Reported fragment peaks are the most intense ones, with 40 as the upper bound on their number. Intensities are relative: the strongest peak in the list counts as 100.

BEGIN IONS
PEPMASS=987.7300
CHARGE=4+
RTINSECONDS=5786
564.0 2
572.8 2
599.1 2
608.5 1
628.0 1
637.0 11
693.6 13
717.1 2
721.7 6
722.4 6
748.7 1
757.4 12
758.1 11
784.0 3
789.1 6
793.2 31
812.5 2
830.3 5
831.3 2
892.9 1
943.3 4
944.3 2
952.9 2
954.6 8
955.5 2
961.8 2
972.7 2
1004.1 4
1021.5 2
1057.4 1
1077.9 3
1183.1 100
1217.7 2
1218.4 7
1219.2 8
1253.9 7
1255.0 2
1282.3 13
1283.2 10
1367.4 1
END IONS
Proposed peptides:
  (tmt)-DETAALLNSAGLGAAPLFVPPADC(cam)SSSDRC(cam)EELER	0.90
Modifications: a TMT 6/10/11-plex tag on the N-terminus, carbamidomethylation on C24 and carbamidomethylation on C30 | Formula: C163[13C]4H268N45[15N]O60S2 | Calculated monoisotopic mass: 3946.8880 Da | Mass error: +0.7 ppm | Intensity explained: 40% | Bonds covered: 11 of 34 | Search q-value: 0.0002 | Organism: Mus musculus | Observed mass: 3946.891 Da
Peak annotations: 572.8 b9(2+), 637.0 b11(2+), 693.6 b12(2+), 717.1 b5, 757.4 b14(2+), 793.2 b15(2+), 830.3 b6, 831.3 b6 13C, 943.3 b7, 944.3 b7 13C, 954.6 y16(2+), 1004.1 y17(2+), 1218.4 y21(2+), 1253.9 y22(2+), 1282.3 y23(2+) or b24-18(2+)

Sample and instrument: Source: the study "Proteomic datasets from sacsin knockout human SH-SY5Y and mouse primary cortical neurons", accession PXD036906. Species of origin: Mus musculus. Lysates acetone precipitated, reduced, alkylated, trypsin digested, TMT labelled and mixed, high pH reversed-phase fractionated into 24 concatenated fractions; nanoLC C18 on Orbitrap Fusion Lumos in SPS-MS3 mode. Enzymatic digestion was performed using trypsin. Peptides were fragmented with CID. Fragment tolerance: 0.5 m/z.